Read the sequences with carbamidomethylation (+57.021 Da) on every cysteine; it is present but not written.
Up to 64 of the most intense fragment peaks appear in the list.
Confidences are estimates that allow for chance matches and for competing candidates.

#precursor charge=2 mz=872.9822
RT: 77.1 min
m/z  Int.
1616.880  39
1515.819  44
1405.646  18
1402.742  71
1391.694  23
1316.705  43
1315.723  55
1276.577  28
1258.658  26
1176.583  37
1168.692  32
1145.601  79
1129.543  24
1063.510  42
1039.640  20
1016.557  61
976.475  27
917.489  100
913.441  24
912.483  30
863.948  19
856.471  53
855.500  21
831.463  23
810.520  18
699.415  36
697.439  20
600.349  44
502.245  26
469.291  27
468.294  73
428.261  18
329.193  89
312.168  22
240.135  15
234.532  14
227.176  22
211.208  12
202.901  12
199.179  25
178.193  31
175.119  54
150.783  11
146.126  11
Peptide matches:
#1 KTLSGLEVSMVTAVPGR	99%
Theoretical neutral mass: 1743.9553 Da
Bond coverage: 10 of 16
Organism: Homo sapiens
Observed mass: 1743.950 Da
Order not shown by the fragments: S4-E7, S9-M10, T12-A13, P15-G16
Explained peaks: y1 (175.119), y3-NH3 (312.168), y3 (329.193), y4 (428.261), y6 (600.349), y7 (699.415), y9 (917.489), y10 (1016.557), y14 (1402.742), y15 (1515.819), y16 (1616.880)

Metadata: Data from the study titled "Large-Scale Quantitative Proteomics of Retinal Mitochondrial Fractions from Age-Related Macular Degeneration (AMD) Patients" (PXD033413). Sample: Homo sapiens. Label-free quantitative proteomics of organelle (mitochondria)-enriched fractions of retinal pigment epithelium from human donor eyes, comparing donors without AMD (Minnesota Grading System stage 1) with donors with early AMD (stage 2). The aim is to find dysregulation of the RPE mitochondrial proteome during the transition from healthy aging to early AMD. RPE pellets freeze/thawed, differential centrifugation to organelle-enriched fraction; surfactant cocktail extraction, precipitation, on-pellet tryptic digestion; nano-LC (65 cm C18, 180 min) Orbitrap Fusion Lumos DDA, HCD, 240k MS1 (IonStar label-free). Recorded for this sample: material: retinal pigment epithelium, organelle-enriched fraction; clinical group: no AMD (Minnesota Grading System stage 1). Proteolysis was carried out with trypsin. Acquisition was done on Orbitrap Fusion Lumos.